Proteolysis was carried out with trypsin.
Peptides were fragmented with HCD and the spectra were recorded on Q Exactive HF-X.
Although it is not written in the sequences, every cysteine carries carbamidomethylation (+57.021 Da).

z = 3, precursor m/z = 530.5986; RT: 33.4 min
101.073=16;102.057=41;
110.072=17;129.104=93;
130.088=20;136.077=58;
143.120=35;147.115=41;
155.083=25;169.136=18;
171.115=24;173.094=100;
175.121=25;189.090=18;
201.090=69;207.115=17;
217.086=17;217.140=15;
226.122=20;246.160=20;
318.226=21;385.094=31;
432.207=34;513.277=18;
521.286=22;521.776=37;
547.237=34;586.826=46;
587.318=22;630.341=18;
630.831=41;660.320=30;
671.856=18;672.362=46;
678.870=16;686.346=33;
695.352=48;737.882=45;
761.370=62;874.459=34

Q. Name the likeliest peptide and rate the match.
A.
- AEESGNKLTLDCPR, 99%

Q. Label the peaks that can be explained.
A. 173.094 (a2), 201.090 (b2), 761.370 (y6), 695.352 (y12++), 102.057 (immonium E), 630.831 (y11++), 547.237 (y4), 874.459 (y7), 432.207 (y3), 686.346 (y12-H2O++), 660.320 (y5), 175.121 (y1), 587.318 (y10++), 513.277 (b10-H2O++)

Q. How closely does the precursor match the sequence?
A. Referenced to the computed m/z of 530.5911, the error is +14.1 ppm.

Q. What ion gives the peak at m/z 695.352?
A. The m/z 695.352 peak is y12++, meaning the last 12 residues (ESGNKLTLDCPR), charge 2+.